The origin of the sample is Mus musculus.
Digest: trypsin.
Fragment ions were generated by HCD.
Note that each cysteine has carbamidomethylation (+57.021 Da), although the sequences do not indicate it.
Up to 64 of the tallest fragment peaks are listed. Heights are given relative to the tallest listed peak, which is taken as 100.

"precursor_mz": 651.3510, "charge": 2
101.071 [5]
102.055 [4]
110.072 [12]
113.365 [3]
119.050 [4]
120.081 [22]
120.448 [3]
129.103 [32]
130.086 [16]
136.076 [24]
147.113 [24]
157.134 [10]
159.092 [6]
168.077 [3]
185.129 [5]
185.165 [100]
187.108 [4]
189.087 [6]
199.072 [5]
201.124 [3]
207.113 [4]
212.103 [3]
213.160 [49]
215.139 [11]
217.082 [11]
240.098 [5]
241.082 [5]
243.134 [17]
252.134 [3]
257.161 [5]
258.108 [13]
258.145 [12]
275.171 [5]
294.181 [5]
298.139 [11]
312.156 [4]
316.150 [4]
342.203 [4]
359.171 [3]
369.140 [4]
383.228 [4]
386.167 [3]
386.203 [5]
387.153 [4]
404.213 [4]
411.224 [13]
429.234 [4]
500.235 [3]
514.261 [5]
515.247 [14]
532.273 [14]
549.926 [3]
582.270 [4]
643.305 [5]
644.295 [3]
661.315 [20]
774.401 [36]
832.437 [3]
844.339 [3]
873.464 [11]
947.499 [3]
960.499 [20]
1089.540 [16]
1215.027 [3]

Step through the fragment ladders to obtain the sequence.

Precursor neutral mass is 1300.687 Da (m/z 651.3510, charge state 2+).

Stepping through the y ions from the C-terminus, beginning from water plus a proton (19.018):
y1 147.113: +128.095 = K
y2 275.171: +128.058 = Q
y3 404.213: +129.042 = E
y4 532.273: +128.060 = Q
y5 661.315: +129.042 = E
y6 774.401: +113.086 = L/I
y7 873.464: +99.063 = V
y8 960.499: +87.035 = S
y9 1089.540: +129.041 = E
From the last y ion to the whole peptide (MH+): 212.15 = a gap that could be L/I + V

From a start of one proton (1.007), the b ions read from the N-terminal end:
b2 213.160: +212.153 = a gap that could be L/I + V
b3 342.203: +129.043 = E
b4 429.234: +87.031 = S

Result: [gap 212.153]ESVLEQEQK, incomplete where a mass is shown. L stands for leucine or isoleucine, which have the same mass.

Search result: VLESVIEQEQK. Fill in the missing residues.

The gap of 212.153 is VL, calculated 212.152.
Calculated mass 1300.687 Da; observed 1300.687 Da.

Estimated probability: 99%
Fragment ions:
  101.071 imm. Q
  102.055 imm. E
  129.103 y1-H2O
  130.086 y1-NH3
  147.113 y1
  185.165 a2
  187.108 int(SV)
  189.087 int(ES-CO)
  199.072 int(ES-H2O)
  213.160 b2
  215.139 int(LE-CO)
  217.082 int(ES)
  240.098 int(EQ-H2O)
  243.134 int(LE)
  257.161 y2-H2O
  258.108 int(EQ)
  258.145 y2-NH3
  275.171 y2
  298.139 int(ESV-H2O)
  316.150 int(ESV)
  342.203 b3
  369.140 int(EQE-H2O)
  386.167 int(QEQ)
  386.203 y3-H2O
  387.153 int(EQE)
  404.213 y3
  411.224 b4-H2O
  429.234 b4
  500.235 int(IEQE)
  514.261 y4-H2O
  515.247 y4-NH3
  532.273 y4
  643.305 y5-H2O
  661.315 y5
  774.401 y6
  873.464 y7
  960.499 y8
  1089.540 y9